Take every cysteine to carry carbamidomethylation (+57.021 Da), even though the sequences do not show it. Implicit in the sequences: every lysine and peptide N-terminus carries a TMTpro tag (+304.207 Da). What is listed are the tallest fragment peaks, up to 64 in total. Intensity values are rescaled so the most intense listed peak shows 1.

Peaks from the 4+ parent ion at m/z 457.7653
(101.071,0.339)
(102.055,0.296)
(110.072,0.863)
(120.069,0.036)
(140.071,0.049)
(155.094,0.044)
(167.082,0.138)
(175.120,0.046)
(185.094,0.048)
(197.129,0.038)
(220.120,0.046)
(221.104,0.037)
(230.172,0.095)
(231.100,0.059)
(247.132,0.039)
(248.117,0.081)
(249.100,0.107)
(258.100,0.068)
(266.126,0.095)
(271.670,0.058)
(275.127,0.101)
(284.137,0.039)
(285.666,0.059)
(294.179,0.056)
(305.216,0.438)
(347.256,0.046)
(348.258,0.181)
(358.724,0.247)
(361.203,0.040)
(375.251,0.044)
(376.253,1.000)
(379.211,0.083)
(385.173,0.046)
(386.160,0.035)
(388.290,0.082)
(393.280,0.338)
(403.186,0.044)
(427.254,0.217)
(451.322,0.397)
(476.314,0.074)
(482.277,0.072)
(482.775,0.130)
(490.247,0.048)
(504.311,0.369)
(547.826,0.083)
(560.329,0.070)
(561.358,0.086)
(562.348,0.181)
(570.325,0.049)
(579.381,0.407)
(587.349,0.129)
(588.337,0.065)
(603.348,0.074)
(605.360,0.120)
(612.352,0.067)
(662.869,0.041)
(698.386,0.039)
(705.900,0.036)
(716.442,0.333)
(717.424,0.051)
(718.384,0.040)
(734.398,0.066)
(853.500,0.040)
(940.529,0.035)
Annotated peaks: 101.071 imm Q, 102.055 imm E, 110.072 imm H, 231.100 int TE, 247.132 int HH-CO, 266.126 int QH, 275.127 int HH, 305.216 cleaved tag, 348.258 a1, 358.724 y3(2+), 376.253 b1, 379.211 int LQH, 403.186 int QHH, 427.254 y4(2+), 451.322 y1, 476.314 a2, 482.775 y5-NH3(2+), 504.311 b2, 547.826 y6(2+), 579.381 y2, 587.349 b3-H2O, 588.337 b3-NH3, 603.348 y7-H2O(2+), 605.360 b3, 612.352 y7(2+), 662.869 y8(2+), 716.442 y3, 718.384 y9-NH3(2+), 734.398 b4, 853.500 y4
Shortlist:
1. AQTELQHHQK, almost certain
Mods: only the fixed ones
Calculated mass: 1827.0248 Da
Precursor error: +4.0 ppm
Share of listed intensity explained: 73%
Cleavages seen: 8 of 9
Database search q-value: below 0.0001
Protein match: Golgb1 protein (Golgb1, B2RWW2)
Species: Mus musculus
Residues whose order the peaks leave open: L5-Q6

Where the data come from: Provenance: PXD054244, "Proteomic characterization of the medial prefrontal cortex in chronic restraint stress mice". The sample is from Mus musculus. The sample: material: medial prefrontal cortex. Proteolytic enzyme: trypsin. Tandem mass spectra were obtained on Orbitrap Fusion Lumos.